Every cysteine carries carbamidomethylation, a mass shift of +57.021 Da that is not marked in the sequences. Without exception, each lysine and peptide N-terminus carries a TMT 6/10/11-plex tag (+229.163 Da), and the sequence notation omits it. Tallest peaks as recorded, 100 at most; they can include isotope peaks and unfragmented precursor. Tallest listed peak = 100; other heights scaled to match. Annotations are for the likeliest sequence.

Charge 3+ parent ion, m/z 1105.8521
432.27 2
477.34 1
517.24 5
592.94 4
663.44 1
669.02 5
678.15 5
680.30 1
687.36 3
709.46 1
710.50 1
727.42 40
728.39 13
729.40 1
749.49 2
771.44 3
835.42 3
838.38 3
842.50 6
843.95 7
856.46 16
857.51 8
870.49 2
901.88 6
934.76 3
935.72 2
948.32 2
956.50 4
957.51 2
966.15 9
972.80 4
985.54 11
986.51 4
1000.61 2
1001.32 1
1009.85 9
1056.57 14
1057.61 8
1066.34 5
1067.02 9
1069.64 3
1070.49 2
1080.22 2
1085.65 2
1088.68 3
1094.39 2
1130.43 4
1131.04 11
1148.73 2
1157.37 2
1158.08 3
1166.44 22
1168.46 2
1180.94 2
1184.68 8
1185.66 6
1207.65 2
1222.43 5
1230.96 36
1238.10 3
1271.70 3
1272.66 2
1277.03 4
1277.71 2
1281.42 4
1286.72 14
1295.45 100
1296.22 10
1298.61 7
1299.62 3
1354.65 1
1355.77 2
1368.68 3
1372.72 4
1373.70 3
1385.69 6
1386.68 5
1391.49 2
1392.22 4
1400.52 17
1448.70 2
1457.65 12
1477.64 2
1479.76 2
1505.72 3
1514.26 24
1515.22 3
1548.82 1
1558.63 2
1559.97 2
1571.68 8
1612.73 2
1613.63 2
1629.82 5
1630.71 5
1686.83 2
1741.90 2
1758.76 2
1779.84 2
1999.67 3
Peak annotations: y4 at 517.24; y6 at 727.42; y7 at 856.46; y8 at 985.54; y9 at 1056.57; y11 at 1298.61; y12 at 1385.69; y14 at 1629.82; b5 at 842.50; b6 at 956.50; b7 at 1069.64; b9 at 1271.70; b10 at 1372.72; b12 at 1686.83; b12 2+ at 843.95; b14 2+ at 966.15; b15 2+ at 1009.85; b18 2+ at 1166.44; b19 2+ at 1230.96; b20 2+ at 1295.45; b22 2+ at 1400.52; b23 2+ at 1457.65; b25 2+ at 1571.68; y7-H2O at 838.38; y12-NH3 at 1368.68; b15-H2O 2+ at 1000.61; y10 or b8 at 1184.68; y6 isotope at 728.39; y7 isotope at 857.51; b6 isotope at 957.51; y8 isotope at 986.51; y9 isotope at 1057.61; b9 isotope at 1272.66; y11 isotope at 1299.62; b10 isotope at 1373.70; y12 isotope at 1386.68; y14 isotope at 1630.71
Top hit: HCTTINIDSTWQDESNQAEEPLNIDR - high
Calculated mass: 3314.5313 Da
Error: +1.0 ppm
Source protein: Ubiquitin carboxyl-terminal hydrolase 34 (USP34, Q70CQ2)
Taxon: Homo sapiens
Measured neutral mass: 3314.534 Da

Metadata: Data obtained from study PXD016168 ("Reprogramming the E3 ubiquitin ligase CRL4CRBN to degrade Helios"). This one is from Homo sapiens. Proteolysis: trypsin. Mass spectrometer Orbitrap Fusion Lumos, fragmentation CID. Low-resolution MS/MS; allow 0.5 m/z on fragment masses.